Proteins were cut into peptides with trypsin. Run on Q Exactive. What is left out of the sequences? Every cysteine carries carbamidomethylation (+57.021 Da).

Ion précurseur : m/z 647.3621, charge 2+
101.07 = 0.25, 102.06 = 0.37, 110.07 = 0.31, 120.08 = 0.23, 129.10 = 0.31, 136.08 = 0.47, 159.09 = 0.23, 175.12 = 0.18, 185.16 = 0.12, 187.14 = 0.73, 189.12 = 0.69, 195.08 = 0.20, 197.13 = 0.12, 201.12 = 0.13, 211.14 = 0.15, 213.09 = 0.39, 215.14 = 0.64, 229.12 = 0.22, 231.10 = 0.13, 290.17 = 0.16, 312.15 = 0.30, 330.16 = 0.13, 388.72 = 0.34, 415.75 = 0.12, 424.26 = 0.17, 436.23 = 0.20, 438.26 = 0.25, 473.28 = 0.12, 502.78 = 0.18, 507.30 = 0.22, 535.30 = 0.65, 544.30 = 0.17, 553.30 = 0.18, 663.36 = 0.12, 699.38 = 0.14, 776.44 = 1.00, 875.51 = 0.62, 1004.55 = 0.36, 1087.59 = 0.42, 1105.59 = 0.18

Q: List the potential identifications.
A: LGQHVLQVETLG (confidence 99%)

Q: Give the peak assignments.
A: 189.12 -> y2, 290.17 -> y3, 436.23 -> b4, 535.30 -> b5, 776.44 -> b7, 388.72 -> b7++, 875.51 -> b8, 438.26 -> b8++, 1004.55 -> b9, 502.78 -> b9++, 1105.59 -> b10, 553.30 -> b10++, 1087.59 -> b10-H2O, 544.30 -> b10-H2O++, 507.30 -> a5, 187.14 -> internal TL-CO, 197.13 -> internal TL-H2O, 201.12 -> internal VE-CO, 213.09 -> internal ET-H2O, 215.14 -> internal TL, 229.12 -> internal VE, 231.10 -> internal ET, 312.15 -> internal VET-H2O, 330.16 -> internal VET, 101.07 -> Q immonium, 102.06 -> E immonium, 110.07 -> H immonium